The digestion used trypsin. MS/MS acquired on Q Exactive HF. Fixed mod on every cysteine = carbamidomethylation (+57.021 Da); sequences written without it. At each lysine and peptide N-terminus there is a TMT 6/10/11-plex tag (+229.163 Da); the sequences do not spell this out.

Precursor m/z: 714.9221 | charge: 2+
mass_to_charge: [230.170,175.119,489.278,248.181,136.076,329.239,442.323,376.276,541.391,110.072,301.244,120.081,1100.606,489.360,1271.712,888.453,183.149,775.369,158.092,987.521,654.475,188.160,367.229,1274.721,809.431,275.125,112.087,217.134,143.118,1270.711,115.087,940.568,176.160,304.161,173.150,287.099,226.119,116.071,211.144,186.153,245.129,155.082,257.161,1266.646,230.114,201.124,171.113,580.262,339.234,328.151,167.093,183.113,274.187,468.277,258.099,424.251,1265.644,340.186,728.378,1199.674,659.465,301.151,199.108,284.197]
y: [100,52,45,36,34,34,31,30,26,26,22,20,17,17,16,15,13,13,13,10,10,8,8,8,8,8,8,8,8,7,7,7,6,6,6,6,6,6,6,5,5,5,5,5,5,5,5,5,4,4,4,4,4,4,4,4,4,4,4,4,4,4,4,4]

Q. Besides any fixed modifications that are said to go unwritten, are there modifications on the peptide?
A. No.

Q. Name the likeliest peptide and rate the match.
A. VLVIGGGDGGTVR, probability 99%

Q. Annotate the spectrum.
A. 112.087 immonium R-NH3, 158.092 y1-NH3, 175.119 y1, 230.170 whole tag, 257.161 y2-NH3, 274.187 y2, 287.099 internal-GGGD, 301.244 a1, 329.239 b1, 442.323 b2, 489.278 y5, 541.391 b3, 654.475 b4, 775.369 y9, 888.453 y10, 940.568 b8, 987.521 y11, 1100.606 y12

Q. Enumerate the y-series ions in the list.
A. y1, y2, y5, y9, y10, y11 and y12.

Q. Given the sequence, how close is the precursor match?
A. The theoretical m/z is 714.9222, which gives an error of -0.2 ppm.

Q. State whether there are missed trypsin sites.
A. None.